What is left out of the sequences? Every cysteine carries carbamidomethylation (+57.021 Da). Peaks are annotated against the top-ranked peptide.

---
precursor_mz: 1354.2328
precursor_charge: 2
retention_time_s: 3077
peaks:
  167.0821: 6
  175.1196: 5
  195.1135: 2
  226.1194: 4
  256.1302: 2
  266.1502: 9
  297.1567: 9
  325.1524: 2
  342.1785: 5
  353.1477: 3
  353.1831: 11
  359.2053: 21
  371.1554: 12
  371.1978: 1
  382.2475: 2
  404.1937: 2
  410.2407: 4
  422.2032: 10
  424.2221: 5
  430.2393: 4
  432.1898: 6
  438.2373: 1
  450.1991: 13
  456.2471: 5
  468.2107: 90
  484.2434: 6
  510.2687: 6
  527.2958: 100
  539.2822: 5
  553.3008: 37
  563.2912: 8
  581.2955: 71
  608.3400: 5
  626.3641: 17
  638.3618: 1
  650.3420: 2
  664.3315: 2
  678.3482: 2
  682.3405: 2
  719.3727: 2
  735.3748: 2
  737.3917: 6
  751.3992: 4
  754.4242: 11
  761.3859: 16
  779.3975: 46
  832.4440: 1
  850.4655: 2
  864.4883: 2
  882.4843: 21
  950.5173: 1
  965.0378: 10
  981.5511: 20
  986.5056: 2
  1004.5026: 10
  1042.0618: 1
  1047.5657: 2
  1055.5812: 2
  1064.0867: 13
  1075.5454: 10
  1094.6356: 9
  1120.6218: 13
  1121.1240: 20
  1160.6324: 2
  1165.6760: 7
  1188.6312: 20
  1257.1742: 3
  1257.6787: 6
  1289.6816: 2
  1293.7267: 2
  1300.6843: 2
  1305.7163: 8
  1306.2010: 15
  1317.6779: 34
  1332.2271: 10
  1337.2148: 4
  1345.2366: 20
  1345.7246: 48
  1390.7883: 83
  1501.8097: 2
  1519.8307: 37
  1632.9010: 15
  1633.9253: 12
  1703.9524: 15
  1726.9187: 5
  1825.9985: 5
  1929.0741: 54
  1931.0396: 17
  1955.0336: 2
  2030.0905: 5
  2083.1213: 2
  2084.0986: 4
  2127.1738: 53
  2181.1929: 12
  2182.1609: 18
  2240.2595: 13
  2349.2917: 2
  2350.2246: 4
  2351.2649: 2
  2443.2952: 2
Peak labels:
* 175.1196 = y1 +R
* 359.2053 = y3 +PS
* 430.2393 = y4 +A
* 527.2958 = y5 +P
* 626.3641 = y6 +V
* 754.4242 = y7 +Q
* 882.4843 = y8 +Q
* 981.5511 = y9 +V
* 1094.6356 = y10 +I
* 1165.6760 = y11 +A
* 1293.7267 = y12 +Q
* 1390.7883 = y13 +P
* 1519.8307 = y14 +E
* 1632.9010 = y15 +I
* 1703.9524 = y16 +A
* 1929.0741 = y18 +PQ
* 965.0378 = y18^2
* 2127.1738 = y20 +PT
* 1064.0867 = y20^2
* 2240.2595 = y21 +L
* 1120.6218 = y21^2
* 1257.1742 = y24^2 +ASD
* 1305.7163 = y25^2 +P
* 195.1135 = b2 +PP
* 266.1502 = b3 +A
* 353.1831 = b4 +S
* 468.2107 = b5 +D
* 581.2955 = b6 +L
* 678.3482 = b7 +P
* 779.3975 = b8 +T
* 1004.5026 = b10 +PQ
* 1075.5454 = b11 +A
* 1188.6312 = b12 +I
* 1317.6779 = b13 +E
* 1726.9187 = b17
* 342.1785 = y3-NH3
* 510.2687 = y5-NH3
* 737.3917 = y7-NH3
* 1501.8097 = y14-H2O
* 1055.5812 = y20-NH3^2
* 450.1991 = b5-H2O
* 563.2912 = b6-H2O
* 761.3859 = b8-H2O
* 986.5056 = b10-H2O
* 553.3008 = a6
* 751.3992 = a8
* 1160.6324 = a12
* 1289.6816 = a13
* 1345.2366 = precursor-H2O^2
* 1345.7246 = precursor-NH3^2
* 226.1194 = internal-PQ
* 256.1302 = internal-PAS
* 297.1567 = internal-PQA
* 371.1554 = internal-PASD
* 410.2407 = internal-PQAI
* 424.2221 = internal-PTPQ
* 484.2434 = internal-PASDL
* 539.2822 = internal-PQAIE
* 608.3400 = internal-PTPQAI
* 1121.1240 = y21^2+i
* 1257.6787 = y24^2+i
Likeliest peptide: PPASDLPTPQAIEPQAIVQQVPAPSR
Chance of being right: 99%
Formula: C120H195N33O38; Calculated monoisotopic mass: 2706.4341 Da; Mass error: +6.3 ppm; Share of listed intensity explained: 86%; Organism: Homo sapiens; Precursor neutral mass: 2706.451 Da; Order not shown by the fragments: P9-Q10, P24-S25

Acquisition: Sample organism: Homo sapiens. Precursors were fragmented using HCD.